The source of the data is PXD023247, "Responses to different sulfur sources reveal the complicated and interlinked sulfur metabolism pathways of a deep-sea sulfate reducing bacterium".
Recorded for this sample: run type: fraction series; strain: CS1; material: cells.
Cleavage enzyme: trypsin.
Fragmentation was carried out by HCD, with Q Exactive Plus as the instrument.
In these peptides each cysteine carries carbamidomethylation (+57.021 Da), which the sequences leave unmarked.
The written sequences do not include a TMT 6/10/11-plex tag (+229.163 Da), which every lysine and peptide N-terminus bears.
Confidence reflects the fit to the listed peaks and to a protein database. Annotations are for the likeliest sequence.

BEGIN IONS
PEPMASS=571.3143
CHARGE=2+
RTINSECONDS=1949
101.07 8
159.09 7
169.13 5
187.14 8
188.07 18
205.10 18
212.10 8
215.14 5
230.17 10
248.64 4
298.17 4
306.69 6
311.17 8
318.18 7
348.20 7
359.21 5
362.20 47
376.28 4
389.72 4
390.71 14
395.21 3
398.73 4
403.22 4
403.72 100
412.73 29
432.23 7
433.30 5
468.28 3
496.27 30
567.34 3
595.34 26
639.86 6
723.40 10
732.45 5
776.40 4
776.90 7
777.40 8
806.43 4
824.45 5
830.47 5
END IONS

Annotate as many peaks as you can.
403.72: b5-H2O++ | 362.20: b4++ | 496.27: b2 | 412.73: b5++ | 595.34: b3 | 205.10: y1 | 723.40: b4 | 230.17: intact tag | 101.07: Q immonium | 187.14: int. TL-CO | 318.18: y2 | 159.09: W immonium | 824.45: b5 | 215.14: int. TL | 359.21: b1 | 806.43: b5-H2O | 567.34: a3 | 468.28: a2

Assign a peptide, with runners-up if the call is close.
EHVQTLW (confident, 99%)

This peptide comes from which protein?
Molybdopterin-dependent oxidoreductase (DQK91_09125, A0A6P1ZGC5), residues 64 to 70.